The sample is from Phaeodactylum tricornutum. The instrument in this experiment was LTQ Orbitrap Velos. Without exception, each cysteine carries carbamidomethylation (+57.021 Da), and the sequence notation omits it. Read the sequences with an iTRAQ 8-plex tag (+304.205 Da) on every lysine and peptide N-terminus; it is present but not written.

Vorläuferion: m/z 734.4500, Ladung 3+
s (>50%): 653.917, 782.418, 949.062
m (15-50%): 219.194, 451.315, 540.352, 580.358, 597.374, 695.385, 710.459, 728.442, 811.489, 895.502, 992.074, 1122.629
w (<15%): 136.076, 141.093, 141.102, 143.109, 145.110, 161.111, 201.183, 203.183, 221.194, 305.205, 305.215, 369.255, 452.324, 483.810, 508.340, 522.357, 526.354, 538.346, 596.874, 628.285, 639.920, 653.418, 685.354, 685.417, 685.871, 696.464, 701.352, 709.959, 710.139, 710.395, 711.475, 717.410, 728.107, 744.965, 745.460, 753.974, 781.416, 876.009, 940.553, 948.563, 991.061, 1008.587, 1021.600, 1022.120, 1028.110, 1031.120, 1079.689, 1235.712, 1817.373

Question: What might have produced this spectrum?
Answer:
  KGTAINLISDEK | confident, 99%

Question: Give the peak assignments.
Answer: 305.215 (tag ion), 369.255 (b1^2+), 451.315 (y1), 452.324 (y1 iso1), 483.810 (b4^2+), 540.352 (b5^2+), 580.358 (y2), 597.374 (b6^2+), 653.917 (b7^2+), 695.385 (y3), 710.459 (b8^2+), 728.442 (parent-18^3+), 744.965 (b9-18^2+), 745.460 (b9-17^2+), 753.974 (b9^2+), 782.418 (y4), 811.489 (b10^2+), 876.009 (b11^2+), 895.502 (y5), 1008.587 (y6), 1079.689 (b5), 1122.629 (y7), 1235.712 (y8)

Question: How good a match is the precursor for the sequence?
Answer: The calculated m/z comes out at 734.4471, for an error of +3.9 ppm.

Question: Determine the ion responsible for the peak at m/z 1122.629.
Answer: The ion observed at m/z 1122.629 is y7. It represents the last 7 residues (NLISDEK), charge 1+.

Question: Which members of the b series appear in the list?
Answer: b1, b4, b5, b6, b7, b8, b9, b10 and b11.

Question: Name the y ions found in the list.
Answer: y1, y2, y3, y4, y5, y6, y7 and y8.